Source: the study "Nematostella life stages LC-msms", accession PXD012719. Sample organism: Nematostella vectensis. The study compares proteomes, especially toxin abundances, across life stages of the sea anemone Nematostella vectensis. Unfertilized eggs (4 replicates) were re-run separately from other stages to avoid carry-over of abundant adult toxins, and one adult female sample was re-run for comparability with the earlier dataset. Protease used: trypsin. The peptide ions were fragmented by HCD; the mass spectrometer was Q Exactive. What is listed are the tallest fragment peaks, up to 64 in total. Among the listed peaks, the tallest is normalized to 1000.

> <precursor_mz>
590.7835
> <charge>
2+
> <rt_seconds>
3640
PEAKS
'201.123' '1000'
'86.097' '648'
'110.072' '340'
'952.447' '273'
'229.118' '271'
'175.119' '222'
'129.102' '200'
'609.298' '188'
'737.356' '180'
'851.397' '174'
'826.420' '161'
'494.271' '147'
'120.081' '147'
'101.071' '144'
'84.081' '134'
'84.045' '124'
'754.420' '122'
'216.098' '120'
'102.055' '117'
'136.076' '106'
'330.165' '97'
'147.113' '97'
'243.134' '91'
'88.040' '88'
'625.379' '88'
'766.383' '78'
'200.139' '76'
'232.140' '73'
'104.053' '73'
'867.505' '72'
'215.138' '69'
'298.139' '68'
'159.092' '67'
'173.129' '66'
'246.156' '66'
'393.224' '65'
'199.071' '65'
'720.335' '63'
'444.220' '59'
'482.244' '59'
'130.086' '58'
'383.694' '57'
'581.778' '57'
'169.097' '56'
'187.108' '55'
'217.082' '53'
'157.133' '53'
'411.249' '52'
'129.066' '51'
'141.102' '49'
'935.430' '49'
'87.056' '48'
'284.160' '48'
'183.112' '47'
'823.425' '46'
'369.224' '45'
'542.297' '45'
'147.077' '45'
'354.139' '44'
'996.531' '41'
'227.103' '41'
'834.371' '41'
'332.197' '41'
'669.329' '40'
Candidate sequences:
1. DITNQDTFAR (0.99)
Mods: none
Chemical formula: C49H77N15O19
Calculated mass: 1179.5520 Da
Precursor error: +0.4 ppm
Intensity explained: 58%
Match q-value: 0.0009
Protein match: small monomeric GTPase (NEMVEDRAFT_v1g158216, A7RG79)
Residues: 102-111
Annotation: 84.045 imm(Q-17), 86.097 imm(L/I), 87.056 imm(N), 88.040 a1, 101.071 imm(Q), 120.081 imm(F), 175.119 y1, 199.071 internal-DT-18, 201.123 a2, 215.138 internal-IT, 216.098 internal-TN, 217.082 internal-DT, 229.118 b2, 246.156 y2, 330.165 b3, 393.224 y3, 494.271 y4, 581.778 prec-18^2, 609.298 y5, 720.335 y6-17, 737.356 y6, 834.371 y7-17, 851.397 y7, 952.447 y8